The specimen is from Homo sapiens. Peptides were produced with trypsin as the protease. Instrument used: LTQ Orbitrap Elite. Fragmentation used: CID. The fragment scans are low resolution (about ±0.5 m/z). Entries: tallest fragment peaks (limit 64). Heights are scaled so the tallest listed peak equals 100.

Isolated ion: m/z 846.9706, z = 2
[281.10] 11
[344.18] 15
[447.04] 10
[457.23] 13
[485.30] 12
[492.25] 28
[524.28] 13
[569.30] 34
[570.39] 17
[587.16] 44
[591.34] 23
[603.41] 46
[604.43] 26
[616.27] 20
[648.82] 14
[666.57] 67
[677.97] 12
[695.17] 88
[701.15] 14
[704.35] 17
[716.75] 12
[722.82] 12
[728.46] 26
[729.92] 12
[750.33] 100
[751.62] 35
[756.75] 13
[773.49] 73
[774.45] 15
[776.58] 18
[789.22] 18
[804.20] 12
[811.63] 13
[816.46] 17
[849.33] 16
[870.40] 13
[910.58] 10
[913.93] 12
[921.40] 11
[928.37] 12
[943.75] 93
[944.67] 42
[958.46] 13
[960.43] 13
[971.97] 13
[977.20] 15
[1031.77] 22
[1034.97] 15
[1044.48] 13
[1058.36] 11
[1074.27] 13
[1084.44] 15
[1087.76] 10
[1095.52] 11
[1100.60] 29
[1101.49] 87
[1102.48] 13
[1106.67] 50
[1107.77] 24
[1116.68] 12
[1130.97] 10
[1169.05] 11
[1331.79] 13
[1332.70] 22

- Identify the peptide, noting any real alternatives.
  #1 [+27.9949]-YLGPQYVAGITNLKK: 85%

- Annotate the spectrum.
  y5: 603.41
y7: 773.49
y9: 943.75
y10: 1106.67
y12: 1331.79
y12++: 666.57
y13++: 695.17
y14++: 751.62
b5: 587.16
b6: 750.33
b7: 849.33
y4-NH3: 485.30
b3-H2O: 344.18
b5-H2O: 569.30
b9-NH3: 960.43
b5-H2O iso1: 570.39
y7 iso1: 774.45
y9 iso1: 944.67
y10 iso1: 1107.77

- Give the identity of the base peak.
  mz=750.33; ion=b6; description=the first 6 residues (YLGPQY), charge 1+

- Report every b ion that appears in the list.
  b5, b6 and b7.

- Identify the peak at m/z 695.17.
  Peak m/z 695.17 -> y13++: the last 13 residues (GPQYVAGITNLKK), charge 2+.